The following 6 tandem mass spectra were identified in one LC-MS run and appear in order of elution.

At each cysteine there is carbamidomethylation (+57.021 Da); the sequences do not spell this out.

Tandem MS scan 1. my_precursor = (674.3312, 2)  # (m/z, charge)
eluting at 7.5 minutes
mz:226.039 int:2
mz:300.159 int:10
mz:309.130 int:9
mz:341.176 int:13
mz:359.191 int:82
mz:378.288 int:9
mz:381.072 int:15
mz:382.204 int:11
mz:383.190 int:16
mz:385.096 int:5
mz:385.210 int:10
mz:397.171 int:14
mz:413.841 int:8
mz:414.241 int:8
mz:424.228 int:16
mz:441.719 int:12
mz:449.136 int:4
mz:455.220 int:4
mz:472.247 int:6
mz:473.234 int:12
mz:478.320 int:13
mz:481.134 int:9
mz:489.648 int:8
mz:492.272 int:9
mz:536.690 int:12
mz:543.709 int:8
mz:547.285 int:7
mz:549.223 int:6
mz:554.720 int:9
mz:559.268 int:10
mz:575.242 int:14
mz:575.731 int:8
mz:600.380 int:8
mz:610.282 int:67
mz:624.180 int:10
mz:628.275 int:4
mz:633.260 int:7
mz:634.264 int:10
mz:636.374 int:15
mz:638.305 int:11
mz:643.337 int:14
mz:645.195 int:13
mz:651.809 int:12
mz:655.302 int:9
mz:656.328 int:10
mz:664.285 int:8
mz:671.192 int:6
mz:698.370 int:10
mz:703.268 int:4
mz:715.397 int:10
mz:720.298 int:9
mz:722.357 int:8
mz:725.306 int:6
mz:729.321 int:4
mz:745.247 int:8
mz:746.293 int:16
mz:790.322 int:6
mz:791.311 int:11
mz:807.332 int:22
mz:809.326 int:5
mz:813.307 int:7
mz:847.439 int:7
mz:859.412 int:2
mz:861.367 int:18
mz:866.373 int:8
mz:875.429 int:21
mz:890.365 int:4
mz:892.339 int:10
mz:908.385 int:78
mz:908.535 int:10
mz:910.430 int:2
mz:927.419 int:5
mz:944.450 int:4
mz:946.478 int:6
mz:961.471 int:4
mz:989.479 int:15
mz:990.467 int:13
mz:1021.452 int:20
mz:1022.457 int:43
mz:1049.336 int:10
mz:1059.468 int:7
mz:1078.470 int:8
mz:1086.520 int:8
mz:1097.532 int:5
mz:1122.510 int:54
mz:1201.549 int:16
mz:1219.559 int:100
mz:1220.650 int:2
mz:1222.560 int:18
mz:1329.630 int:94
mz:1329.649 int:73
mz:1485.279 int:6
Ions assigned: 359.191 (y3), 473.234 (y4), 633.260 (y5), 720.298 (y6), 807.332 (y7), 908.385 (y8), 1021.452 (y9), 1122.510 (y10), 1219.559 (y11), 610.282 (y11^2), 715.397 (b7), 875.429 (b8), 989.479 (b9), 1086.520 (b10), 1201.549 (b11), 341.176 (y3-18), 455.220 (y4-18), 703.268 (y6-17), 890.365 (y8-18), 698.370 (b7-17), 961.471 (a9)
Rank 1: KPTITSSCNPDK
Conf.: confident, 99%
Stretches of unproven order: none

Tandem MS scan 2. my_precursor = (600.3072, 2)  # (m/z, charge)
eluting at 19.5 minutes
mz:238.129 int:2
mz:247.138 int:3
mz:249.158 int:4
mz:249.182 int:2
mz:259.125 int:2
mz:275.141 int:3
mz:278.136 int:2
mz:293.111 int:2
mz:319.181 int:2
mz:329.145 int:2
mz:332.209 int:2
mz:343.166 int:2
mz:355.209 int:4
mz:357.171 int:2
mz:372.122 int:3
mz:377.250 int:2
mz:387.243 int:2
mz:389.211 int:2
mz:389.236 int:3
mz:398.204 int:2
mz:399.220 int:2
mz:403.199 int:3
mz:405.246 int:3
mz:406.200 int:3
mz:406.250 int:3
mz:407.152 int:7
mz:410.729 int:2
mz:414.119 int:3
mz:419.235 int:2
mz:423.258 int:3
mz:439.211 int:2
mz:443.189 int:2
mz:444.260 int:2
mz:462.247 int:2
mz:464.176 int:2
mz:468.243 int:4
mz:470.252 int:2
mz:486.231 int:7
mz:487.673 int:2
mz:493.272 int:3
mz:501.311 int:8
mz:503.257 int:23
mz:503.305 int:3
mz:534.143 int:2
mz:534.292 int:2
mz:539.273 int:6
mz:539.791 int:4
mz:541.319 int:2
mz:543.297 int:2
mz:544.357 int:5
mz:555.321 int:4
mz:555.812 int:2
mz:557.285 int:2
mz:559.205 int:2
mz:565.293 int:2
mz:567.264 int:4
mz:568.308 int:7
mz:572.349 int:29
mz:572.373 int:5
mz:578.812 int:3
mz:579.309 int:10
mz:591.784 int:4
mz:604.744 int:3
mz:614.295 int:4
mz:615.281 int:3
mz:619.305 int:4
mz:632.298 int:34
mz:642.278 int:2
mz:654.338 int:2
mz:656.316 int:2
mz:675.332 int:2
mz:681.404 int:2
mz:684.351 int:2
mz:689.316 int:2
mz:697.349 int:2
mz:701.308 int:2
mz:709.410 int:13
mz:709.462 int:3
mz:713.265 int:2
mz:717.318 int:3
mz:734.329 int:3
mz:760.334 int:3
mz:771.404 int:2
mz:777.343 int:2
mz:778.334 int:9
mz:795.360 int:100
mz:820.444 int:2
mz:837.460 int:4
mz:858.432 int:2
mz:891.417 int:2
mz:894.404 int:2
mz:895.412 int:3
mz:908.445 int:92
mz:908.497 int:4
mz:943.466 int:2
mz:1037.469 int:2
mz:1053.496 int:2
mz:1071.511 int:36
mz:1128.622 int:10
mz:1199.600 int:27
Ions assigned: 389.211 (y3), 503.257 (y4), 632.298 (y5), 795.360 (y6), 908.445 (y7), 1071.511 (y8), 405.246 (b3), 568.308 (b4), 697.349 (b5), 406.200 (b6^2), 486.231 (y4-17), 614.295 (y5-18), 615.281 (y5-17), 777.343 (y6-18), 778.334 (y6-17), 891.417 (y7-17), 1053.496 (y8-18), 275.141 (b2-17), 387.243 (b3-18), 377.250 (a3), 591.784 (prec-17^2), 1199.600 (prec), 293.111 (internal-YE), 329.145 (internal-NVD), 407.152 (internal-YEN)
Rank 1: KYIYENVDR
Conf.: confident, 99%
Stretches of unproven order: V7-R9

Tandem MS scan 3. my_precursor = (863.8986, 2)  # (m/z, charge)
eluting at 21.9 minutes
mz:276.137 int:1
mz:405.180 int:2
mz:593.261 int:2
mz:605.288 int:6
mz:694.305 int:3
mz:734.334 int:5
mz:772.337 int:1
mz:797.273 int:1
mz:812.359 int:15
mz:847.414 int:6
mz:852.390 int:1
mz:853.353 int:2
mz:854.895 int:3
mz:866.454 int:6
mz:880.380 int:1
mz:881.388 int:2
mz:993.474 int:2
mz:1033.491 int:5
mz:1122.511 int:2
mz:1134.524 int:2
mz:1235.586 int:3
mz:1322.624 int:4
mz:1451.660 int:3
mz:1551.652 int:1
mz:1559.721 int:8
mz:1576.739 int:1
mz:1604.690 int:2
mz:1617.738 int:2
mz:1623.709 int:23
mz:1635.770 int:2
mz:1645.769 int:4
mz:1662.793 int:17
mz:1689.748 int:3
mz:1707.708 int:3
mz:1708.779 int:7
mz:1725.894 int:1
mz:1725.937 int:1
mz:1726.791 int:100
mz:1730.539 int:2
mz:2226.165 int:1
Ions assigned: 605.288 (y5), 734.334 (y6), 847.414 (y7), 1033.491 (y8), 1235.586 (y10), 1322.624 (y11), 1451.660 (y12), 276.137 (b2), 405.180 (b3), 593.261 (b5), 694.305 (b6), 880.380 (b7), 993.474 (b8), 1122.511 (b9), 852.390 (a7), 854.895 (prec-18^2), 1726.791 (prec)
Rank 1: M[Oxidation]KESTTWLESQQDK
Conf.: confident, 99%
From protein: Alpha-2-macroglobulin-like (LOC115206174, A0A673Y1I8) | Stretches of unproven order: M1-K2, S10-K14

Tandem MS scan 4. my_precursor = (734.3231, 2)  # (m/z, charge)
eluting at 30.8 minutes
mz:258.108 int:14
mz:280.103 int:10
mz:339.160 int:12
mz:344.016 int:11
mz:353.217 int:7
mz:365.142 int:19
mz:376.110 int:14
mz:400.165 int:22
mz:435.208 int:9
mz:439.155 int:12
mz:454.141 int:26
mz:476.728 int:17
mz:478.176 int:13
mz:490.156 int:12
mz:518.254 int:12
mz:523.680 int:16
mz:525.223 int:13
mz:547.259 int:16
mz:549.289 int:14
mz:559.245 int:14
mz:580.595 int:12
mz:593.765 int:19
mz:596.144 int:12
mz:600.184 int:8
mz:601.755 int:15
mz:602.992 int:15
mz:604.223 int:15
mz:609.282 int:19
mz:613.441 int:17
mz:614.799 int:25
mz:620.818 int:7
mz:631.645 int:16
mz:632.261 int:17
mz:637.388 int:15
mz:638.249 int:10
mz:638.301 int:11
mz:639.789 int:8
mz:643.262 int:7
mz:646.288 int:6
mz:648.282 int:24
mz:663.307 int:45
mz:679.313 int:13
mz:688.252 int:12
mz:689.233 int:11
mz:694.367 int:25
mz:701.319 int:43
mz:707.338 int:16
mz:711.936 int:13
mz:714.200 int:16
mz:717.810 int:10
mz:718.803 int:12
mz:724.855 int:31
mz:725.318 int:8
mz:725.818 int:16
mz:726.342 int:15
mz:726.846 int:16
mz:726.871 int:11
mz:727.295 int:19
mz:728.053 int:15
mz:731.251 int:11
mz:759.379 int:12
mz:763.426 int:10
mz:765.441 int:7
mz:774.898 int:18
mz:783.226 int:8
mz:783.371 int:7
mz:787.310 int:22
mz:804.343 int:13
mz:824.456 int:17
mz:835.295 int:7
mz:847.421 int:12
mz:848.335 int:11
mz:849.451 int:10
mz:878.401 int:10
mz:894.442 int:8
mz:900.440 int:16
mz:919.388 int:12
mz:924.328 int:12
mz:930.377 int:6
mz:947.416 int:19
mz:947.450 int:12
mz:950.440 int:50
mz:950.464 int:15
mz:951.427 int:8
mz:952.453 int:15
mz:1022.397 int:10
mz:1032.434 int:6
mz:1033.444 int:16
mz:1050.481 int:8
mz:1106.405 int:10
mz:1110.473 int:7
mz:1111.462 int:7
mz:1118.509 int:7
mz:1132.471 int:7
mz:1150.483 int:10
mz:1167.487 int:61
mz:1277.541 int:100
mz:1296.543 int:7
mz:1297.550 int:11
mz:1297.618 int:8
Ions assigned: 435.208 (y3), 663.307 (y5), 950.440 (y8), 1110.473 (y9), 1167.487 (y10), 648.282 (y11^2), 1033.444 (b10), 646.288 (y5-17), 1150.483 (y10-17), 1277.541 (y11-18), 688.252 (b7-18), 689.233 (b7-17), 787.310 (b8-18), 725.318 (prec-18^2), 725.818 (prec-17^2)
Rank 1: TAQGCGMVDLCQK
Conf.: confident, 99%
From protein: Surfactant protein Bb (sftpbb, A0A674E2V5) | Stretches of unproven order: T1-A2, G6-V8, D9-L10, C11-K13

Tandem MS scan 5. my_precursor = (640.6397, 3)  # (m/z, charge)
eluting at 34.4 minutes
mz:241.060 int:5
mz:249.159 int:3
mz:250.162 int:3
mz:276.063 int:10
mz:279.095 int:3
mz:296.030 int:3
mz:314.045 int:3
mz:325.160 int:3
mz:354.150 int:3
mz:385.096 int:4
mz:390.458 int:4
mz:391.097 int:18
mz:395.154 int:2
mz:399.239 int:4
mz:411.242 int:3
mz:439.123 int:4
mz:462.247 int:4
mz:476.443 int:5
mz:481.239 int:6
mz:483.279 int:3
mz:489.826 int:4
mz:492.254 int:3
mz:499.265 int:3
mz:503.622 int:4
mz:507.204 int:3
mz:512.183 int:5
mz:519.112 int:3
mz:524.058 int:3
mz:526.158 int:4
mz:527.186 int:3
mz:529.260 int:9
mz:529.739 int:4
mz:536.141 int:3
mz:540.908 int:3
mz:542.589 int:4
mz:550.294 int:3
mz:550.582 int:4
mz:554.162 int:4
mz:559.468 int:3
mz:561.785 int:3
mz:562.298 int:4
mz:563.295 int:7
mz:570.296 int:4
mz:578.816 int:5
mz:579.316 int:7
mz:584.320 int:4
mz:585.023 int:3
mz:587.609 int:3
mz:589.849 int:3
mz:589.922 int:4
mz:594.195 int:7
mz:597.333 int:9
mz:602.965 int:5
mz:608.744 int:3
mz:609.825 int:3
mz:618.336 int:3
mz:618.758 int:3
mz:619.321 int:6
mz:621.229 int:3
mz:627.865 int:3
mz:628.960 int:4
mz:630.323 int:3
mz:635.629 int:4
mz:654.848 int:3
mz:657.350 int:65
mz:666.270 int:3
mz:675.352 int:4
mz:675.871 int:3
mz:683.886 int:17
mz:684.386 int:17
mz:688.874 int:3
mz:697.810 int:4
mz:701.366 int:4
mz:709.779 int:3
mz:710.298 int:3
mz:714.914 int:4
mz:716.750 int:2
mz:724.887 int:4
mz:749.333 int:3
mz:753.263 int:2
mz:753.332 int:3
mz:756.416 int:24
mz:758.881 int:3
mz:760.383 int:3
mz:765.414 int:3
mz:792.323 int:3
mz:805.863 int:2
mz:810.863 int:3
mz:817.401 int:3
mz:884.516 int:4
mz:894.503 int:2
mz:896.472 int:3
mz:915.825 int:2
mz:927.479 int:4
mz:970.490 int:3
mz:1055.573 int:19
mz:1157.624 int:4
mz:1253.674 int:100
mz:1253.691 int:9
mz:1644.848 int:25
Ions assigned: 657.350 (y5), 756.416 (y6), 884.516 (y7), 1055.573 (y9), 578.816 (y10^2), 1253.674 (y11), 683.886 (y12^2), 765.414 (y13^2), 1644.848 (y14), 276.063 (b2), 391.097 (b3), 554.162 (b4), 570.296 (y10-17^2), 618.336 (y11-18^2), 536.141 (b4-18), 526.158 (a4), 279.095 (internal-DY), 597.333 (internal-PTGNKV), 579.316 (y10^2 M+1), 684.386 (y12^2 M+1)
Rank 1: DCDYLPTGNKVPRPCK
Conf.: confident, 99%
Stretches of unproven order: D1-C2, G8-N9, P12-K16

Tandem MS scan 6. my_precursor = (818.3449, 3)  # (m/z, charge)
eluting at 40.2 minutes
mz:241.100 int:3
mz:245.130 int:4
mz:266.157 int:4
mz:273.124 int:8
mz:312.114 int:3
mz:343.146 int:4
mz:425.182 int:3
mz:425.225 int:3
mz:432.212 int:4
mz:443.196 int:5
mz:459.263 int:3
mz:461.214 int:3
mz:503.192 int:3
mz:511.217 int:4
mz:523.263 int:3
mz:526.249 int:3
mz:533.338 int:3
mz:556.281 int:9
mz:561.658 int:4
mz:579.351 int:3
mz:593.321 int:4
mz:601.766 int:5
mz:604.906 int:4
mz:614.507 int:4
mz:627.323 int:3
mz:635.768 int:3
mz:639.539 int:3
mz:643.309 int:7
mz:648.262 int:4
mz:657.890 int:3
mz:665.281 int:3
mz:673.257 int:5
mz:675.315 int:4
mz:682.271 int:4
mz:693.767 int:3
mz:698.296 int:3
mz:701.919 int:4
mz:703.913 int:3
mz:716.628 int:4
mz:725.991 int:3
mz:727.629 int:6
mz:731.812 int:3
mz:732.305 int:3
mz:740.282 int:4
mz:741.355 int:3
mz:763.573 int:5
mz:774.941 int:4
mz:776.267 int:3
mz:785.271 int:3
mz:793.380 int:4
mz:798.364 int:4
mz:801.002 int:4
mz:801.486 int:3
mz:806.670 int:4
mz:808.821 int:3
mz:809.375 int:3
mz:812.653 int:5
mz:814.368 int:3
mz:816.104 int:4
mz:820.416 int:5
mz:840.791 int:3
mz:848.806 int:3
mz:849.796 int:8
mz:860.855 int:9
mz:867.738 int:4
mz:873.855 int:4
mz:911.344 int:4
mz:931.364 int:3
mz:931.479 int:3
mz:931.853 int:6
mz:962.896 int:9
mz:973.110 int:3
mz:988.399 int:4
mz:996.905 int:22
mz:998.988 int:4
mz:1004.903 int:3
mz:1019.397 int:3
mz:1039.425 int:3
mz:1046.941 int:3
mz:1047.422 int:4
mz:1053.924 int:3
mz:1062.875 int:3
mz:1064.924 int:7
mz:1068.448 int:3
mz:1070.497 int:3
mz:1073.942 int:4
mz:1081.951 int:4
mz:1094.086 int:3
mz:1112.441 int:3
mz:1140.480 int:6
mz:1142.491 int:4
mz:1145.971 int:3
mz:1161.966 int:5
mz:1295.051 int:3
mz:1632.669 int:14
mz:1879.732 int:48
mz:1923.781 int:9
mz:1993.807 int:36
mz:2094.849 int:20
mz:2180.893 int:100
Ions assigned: 1632.669 (y13), 1879.732 (y15), 996.905 (y16^2), 1047.422 (y17^2), 2180.893 (y18), 727.629 (y18^3), 1140.480 (y19^2), 273.124 (b2), 461.214 (b4), 809.375 (y6-17), 931.364 (y15-18^2), 931.853 (y15-17^2), 988.399 (y16-17^2), 1081.951 (y18-18^2), 443.196 (b4-18), 556.281 (b5-18), 245.130 (a2), 812.653 (prec-17^3), 503.192 (internal-DVCQ)
Rank 1: [Acetyl]-MVSTLCSGDVCQCSERPCHK
Conf.: probable, 90%
Stretches of unproven order: C6-S7, G8-K20

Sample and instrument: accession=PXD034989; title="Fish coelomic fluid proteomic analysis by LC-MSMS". The peptides come from proteins digested with trypsin. Instrument: timsTOF Pro.